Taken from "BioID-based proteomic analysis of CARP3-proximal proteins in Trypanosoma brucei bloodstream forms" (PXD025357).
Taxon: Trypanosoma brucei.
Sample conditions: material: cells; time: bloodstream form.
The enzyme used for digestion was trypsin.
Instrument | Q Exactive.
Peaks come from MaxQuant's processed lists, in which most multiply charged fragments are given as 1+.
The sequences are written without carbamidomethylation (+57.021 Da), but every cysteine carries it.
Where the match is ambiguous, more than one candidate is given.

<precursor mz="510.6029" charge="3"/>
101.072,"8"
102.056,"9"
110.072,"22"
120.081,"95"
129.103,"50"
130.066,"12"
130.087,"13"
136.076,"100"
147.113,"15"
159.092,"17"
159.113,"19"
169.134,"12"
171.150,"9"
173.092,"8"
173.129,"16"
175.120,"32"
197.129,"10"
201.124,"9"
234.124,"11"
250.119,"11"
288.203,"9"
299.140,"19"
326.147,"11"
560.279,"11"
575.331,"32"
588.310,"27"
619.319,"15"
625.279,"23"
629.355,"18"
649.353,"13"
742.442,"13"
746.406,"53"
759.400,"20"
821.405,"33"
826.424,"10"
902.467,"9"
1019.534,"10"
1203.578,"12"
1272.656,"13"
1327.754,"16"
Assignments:
ion	m/z
Imm-H	110.072
Imm-F	120.081
y1-H2O	129.103
y1-NH3	130.087
y1	147.113
b3	326.147
b6-H2O	619.319
y6	649.353
y7	746.406
Peptide call: TSHPTLFPNTSSLK, 0.90
Chemical formula: C68H108N18O22
Matched intensity: 34%
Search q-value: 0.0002
Taxon: Trypanosoma brucei
Order taken from the database: T1-H3, P4-F7, N9-L13